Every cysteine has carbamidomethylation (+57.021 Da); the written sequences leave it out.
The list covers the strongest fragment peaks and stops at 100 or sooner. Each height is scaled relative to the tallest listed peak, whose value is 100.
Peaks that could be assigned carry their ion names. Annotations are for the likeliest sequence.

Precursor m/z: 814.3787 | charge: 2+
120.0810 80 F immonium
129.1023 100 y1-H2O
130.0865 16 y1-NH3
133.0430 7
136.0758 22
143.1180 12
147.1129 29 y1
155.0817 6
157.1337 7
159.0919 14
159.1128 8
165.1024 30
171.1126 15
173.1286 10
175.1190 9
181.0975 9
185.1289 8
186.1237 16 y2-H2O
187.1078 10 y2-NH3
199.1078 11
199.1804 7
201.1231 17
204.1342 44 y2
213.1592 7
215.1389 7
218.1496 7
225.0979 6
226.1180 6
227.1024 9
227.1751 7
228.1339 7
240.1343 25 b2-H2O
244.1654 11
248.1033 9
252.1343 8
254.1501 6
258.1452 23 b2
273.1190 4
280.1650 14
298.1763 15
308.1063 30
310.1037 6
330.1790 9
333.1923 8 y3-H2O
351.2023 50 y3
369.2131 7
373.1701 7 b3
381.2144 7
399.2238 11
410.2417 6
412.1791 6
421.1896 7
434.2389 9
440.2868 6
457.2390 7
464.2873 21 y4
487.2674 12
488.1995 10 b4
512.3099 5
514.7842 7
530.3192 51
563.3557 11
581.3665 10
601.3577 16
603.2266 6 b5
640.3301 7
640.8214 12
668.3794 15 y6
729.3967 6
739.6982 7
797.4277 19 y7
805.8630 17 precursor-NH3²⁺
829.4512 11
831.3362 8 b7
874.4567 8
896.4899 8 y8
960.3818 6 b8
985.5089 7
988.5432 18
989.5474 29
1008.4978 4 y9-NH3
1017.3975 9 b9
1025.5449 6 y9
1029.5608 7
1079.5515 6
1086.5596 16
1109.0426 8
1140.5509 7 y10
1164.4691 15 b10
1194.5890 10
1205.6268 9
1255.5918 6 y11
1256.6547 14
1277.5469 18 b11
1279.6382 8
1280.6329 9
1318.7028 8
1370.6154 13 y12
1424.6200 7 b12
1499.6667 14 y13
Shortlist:
- KEDDDEVEGFLFGK [almost certain, 99%]
Molecular formula: C72H106N16O27 | Monoisotopic mass: 1626.7413 Da | Precursor mass error: +0.9 ppm | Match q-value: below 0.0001 | Order not fixed by the main ion series: none

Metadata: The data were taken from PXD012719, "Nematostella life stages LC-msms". Biological source: Nematostella vectensis. The protease here was trypsin. Note that the data were acquired on Q Exactive with HCD fragmentation.